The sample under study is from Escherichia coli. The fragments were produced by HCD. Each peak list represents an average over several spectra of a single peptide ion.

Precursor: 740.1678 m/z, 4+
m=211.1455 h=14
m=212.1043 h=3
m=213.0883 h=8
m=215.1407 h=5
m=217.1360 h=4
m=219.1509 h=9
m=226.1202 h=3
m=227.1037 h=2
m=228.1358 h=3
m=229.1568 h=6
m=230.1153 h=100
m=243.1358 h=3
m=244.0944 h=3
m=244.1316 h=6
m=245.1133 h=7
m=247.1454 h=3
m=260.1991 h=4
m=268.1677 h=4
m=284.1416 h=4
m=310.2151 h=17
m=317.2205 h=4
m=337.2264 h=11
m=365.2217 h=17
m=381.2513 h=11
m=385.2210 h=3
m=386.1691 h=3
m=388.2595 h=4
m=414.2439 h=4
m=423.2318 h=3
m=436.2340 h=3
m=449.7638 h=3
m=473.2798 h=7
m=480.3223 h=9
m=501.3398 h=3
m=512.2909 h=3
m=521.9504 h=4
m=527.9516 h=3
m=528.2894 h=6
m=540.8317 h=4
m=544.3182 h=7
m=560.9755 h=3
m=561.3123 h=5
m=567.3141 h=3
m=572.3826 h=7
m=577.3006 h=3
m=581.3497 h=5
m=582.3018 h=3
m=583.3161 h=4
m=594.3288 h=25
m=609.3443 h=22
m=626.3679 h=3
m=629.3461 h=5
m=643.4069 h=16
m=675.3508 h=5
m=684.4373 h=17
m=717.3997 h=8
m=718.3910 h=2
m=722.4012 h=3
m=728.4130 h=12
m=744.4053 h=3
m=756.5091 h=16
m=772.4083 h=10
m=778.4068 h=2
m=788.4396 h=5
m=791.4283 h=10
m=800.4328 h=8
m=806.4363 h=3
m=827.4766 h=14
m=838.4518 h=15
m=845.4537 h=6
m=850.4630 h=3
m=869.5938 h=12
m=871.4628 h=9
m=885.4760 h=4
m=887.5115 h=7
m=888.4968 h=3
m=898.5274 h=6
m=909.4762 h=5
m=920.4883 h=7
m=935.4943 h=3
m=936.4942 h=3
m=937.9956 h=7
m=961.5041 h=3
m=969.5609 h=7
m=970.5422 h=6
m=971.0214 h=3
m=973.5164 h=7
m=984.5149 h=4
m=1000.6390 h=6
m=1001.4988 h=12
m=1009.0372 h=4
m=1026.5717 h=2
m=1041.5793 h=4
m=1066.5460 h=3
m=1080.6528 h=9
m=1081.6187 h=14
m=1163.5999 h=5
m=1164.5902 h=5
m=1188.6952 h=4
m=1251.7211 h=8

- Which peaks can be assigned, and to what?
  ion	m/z
internal GAT-18	212.10
internal GAT	230.12
internal N[Deamidated]GA	244.09
y2	260.20
y3	317.22
b3	385.22
y4	388.26
b7^2	414.24
b8^2	449.76
y5	501.34
y6	572.38
b5	629.35
y7	643.41
b6	728.41
y8	756.51
b23^3	772.41
b16-18^2	791.43
b16^2	800.43
b7	827.48
y9	869.59
b18^2	885.48
b8	898.53
b19-17^2	920.49
b9	969.56
b20-18^2	970.54
b20-17^2	971.02
y10	1000.64
b10	1026.57
y12	1188.70
b12-18	1251.72

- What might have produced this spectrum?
  RDLPFVVAAGKN[Deamidated]GATTVASTMIIAALAGIK (very strong)

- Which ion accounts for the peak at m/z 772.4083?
  The m/z 772.4083 peak is b23^3, meaning the first 23 residues (RDLPFVVAAGKNGATTVASTMII), charge 3+.

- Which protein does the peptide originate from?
  Pseudouridine-5'-phosphate glycosidase (psuG, P33025), residues 97 to 126.

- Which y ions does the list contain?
  y2, y3, y4, y5, y6, y7, y8, y9, y10 and y12.